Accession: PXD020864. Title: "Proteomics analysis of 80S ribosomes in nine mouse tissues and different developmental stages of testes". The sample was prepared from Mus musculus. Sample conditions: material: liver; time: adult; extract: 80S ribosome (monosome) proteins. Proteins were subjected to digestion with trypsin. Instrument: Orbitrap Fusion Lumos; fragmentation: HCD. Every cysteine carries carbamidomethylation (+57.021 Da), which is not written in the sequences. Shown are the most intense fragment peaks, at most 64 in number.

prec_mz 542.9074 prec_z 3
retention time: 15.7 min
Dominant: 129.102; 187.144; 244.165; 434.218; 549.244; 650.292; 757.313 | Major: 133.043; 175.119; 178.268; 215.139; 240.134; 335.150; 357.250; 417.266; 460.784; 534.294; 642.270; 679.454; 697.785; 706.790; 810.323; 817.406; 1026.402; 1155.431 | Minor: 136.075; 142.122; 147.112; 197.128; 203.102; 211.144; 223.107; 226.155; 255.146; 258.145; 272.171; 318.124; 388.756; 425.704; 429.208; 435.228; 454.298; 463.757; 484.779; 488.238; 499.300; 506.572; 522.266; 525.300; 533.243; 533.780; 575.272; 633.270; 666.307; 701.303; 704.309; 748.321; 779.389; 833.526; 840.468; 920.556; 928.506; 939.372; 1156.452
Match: LTEKESECTDVCR
Probability: 0.99
Modifications: only the fixed ones; Precursor error: -1.3 ppm; Intensity explained: 52%; Cleavages seen: 12 of 12; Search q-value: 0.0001; Neutral mass: 1625.700 Da; Order taken from the database: none
Fragment matches:
C(cam) immonium: 133.04
y1+: 175.12
a2+: 187.14
b2-H2O+: 197.13
b2+: 215.14
internal-EK-H2O: 240.13
internal-EK: 258.15
y2-NH3+: 318.12
y2+: 335.15
y3+: 434.22
internal-TEKE: 488.24
y4+: 549.24
y5-NH3+: 633.27
y10++: 642.27
y5+: 650.29
y11-H2O++: 697.79
y11++: 706.79
y12++: 757.31
y6+: 810.32
y7+: 939.37
y8+: 1026.40
y9+: 1155.43